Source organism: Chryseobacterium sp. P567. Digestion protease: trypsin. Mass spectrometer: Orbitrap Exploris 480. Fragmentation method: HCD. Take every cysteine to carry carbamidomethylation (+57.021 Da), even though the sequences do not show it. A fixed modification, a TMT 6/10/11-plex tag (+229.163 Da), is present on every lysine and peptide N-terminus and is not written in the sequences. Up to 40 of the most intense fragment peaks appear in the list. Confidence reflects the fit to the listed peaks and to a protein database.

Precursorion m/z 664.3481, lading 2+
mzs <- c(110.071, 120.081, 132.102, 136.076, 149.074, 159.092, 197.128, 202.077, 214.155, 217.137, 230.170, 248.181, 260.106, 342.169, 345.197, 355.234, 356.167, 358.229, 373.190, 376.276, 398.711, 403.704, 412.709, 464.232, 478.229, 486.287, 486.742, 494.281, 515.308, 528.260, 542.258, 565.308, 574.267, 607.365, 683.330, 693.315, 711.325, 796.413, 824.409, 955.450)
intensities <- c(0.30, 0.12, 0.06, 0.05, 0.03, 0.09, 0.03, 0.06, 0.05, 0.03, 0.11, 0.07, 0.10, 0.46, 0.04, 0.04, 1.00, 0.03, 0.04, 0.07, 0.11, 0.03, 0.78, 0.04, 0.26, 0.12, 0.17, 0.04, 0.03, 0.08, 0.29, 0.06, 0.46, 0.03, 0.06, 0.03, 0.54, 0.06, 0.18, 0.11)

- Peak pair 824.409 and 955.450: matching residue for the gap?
  The distance between the peaks is 131.041, which fits the residue mass of methionine (M), 131.040.

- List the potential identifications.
  DNDHLMQIL, very strong, 99%

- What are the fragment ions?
  110.071 (Imm-H), 132.102 (y1), 230.170 (intact tag), 260.106 (internal-MQ), 345.197 (b1), 355.234 (y3-H2O), 356.167 (b4(2+)), 373.190 (internal-LMQ), 403.704 (b5-H2O(2+)), 412.709 (b5(2+)), 478.229 (b6(2+)), 542.258 (b7(2+)), 574.267 (b3), 683.330 (a4), 693.315 (b4-H2O), 711.325 (b4), 796.413 (a5), 824.409 (b5), 955.450 (b6)